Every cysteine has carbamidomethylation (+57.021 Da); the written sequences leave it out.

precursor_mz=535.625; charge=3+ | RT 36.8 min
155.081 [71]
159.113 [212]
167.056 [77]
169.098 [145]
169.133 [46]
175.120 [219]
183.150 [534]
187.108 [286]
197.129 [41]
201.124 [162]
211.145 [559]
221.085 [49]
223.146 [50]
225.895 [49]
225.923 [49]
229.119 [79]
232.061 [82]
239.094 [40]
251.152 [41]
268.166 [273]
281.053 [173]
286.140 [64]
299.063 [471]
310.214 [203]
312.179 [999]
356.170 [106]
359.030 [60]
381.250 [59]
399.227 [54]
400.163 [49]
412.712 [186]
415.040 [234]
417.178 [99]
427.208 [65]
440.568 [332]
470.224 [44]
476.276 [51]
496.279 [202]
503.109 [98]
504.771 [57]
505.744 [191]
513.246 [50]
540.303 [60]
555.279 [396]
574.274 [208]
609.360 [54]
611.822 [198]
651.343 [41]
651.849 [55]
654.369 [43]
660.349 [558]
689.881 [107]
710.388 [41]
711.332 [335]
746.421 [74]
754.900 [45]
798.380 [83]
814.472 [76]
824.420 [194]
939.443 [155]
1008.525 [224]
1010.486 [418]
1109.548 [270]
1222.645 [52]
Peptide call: VSVPLVADIHFDHR, probability 99%
Modifications: none | Molecular formula: C73H113N21O20 | Monoisotopic mass: 1603.8471 Da | Explained intensity: 77% | Bond coverage: 12 of 13 | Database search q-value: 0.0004 | Order not fixed by the main ion series: V1-S2
Matched peaks: {"159.11": "a2", "169.10": "b2-H2O", "169.13": "internal VP-CO", "175.12": "y1", "183.15": "internal PL-CO", "187.11": "b2", "197.13": "internal VP", "201.12": "internal DI-CO", "211.15": "internal PL", "229.12": "internal DI", "251.15": "internal IH", "268.17": "b3-H2O", "286.14": "internal VAD", "310.21": "internal VPL", "312.18": "y2", "356.17": "y5++", "381.25": "internal PLVA", "399.23": "internal LVAD", "400.16": "internal HFD", "412.71": "y6++", "427.21": "y3", "440.57": "y11+++", "470.22": "y7++", "496.28": "internal PLVAD", "505.74": "y8++", "513.25": "internal DIHF", "555.28": "y9++", "574.27": "y4", "609.36": "internal PLVADI", "611.82": "y10++", "651.34": "y11-H2O++", "651.85": "y11-H2O++ isotope", "660.35": "y11++", "711.33": "y5", "824.42": "y6", "939.44": "y7", "1010.49": "y8", "1109.55": "y9", "1222.65": "y10"}

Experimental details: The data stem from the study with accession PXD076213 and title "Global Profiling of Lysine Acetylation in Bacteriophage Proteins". Proteolytic enzyme: trypsin. The measurements used Q Exactive HF as the mass spectrometer and HCD for fragmentation.